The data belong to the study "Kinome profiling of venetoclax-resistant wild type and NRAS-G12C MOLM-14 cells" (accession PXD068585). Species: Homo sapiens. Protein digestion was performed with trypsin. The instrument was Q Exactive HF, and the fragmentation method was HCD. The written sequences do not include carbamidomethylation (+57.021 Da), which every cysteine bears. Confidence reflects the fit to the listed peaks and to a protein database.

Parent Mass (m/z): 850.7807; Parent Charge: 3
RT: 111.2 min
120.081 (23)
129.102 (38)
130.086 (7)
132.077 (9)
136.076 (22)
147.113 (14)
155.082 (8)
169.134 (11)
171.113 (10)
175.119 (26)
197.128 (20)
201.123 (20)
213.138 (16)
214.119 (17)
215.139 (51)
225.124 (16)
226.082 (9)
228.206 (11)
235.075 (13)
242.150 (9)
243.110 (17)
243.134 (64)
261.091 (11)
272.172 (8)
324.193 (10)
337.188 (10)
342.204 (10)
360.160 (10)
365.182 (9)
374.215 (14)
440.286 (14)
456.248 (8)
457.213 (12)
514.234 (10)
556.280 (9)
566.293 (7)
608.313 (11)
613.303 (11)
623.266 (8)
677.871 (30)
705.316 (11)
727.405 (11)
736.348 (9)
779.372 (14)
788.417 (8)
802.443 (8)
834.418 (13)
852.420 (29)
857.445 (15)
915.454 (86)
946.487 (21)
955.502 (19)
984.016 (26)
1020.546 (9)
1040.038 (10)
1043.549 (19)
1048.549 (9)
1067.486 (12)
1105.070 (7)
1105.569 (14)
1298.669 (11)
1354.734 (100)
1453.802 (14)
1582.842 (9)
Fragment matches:
| m/z | ion |
|---|---|
| 175.12 | y1 |
| 374.22 | y3 |
| 705.32 | y6 |
| 915.45 | y8 |
| 1043.55 | y9 |
| 1354.73 | y12 |
| 677.87 | y12²⁺ |
| 1453.80 | y13 |
| 727.41 | y13²⁺ |
| 1582.84 | y14 |
| 857.45 | y15²⁺ |
| 955.50 | y17²⁺ |
| 984.02 | y18²⁺ |
| 1105.07 | y20²⁺ |
| 243.13 | b2 |
| 342.20 | b3 |
| 456.25 | b4 |
| 225.12 | b2-H2O |
| 324.19 | b3-H2O |
| 566.29 | b5-H2O |
| 215.14 | a2 |
| 155.08 | internal GP |
| 169.13 | internal PV-CO |
| 197.13 | internal PV |
| 201.12 | internal LS |
| 214.12 | internal VN |
| 243.11 | internal NQ |
| 261.09 | internal ME |
| 360.16 | internal VME |
| 440.29 | internal PTLK |
| 457.21 | internal PVME |
| 556.28 | internal PVMEV |
| 1105.57 | y20²⁺+i |
Peptide: ELVNQGPVMEVPTLKPLSEDQAR (prob. 0.99)
Mods: none
Monoisotopic mass: 2549.3159 Da
Precursor mass error: +1.7 ppm
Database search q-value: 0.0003
Taxon: Homo sapiens
Precursor neutral mass: 2549.320 Da
Stretches of unproven order: E1-L2, P7-V8, P12-L14, P16-L17, S18-D20, Q21-A22